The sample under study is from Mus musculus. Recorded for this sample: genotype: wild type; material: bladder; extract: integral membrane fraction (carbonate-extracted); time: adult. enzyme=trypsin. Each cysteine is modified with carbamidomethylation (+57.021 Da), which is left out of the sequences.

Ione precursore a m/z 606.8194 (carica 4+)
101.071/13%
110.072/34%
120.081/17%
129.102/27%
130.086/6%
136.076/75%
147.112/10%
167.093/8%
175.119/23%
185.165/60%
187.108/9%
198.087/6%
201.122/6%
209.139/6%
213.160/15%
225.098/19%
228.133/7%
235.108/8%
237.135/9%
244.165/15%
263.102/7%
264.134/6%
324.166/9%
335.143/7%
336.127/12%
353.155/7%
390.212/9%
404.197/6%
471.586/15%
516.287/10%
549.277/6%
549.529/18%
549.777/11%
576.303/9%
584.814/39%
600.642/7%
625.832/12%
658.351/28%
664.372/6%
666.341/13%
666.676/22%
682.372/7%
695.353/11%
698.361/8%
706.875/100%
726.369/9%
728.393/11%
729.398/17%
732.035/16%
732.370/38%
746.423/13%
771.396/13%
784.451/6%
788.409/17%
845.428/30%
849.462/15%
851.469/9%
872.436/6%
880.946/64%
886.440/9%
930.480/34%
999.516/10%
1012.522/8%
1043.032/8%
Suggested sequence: LVQSHVANYPFHERPPTYLR
Estimated confidence: near certain
Bond coverage: 13 of 19
From protein: Lipase maturation factor 2 (Lmf2, Q8C3X8)
Protein positions: 538-557
Organism: Mus musculus
Identified fragments: 101.071 imm. Q | 110.072 imm. H | 120.081 imm. F | 136.076 imm. Y | 175.119 y1 | 185.165 a2 | 209.139 int. HV-CO | 213.160 b2 | 225.098 int. SH | 228.133 int. VQ | 237.135 int. HV | 324.166 int. SHV | 335.143 int. QSH-H2O | 353.155 int. QSH | 390.212 y9^3 | 471.586 y11^3 | 516.287 y8^2 | 576.303 y9-NH3^2 | 584.814 y9^2 | 658.351 y10^2 | 664.372 b6 | 666.341 y16^3 | 666.676 y16^3 M+1 | 695.353 y17^3 | 698.361 y11-NH3^2 | 706.875 y11^2 | 729.398 y6-NH3 | 746.423 y6 | 788.409 y12^2 | 845.428 y13^2 | 849.462 b8 | 872.436 y14-NH3^2 | 880.946 y14^2 | 930.480 y15^2 | 1012.522 b9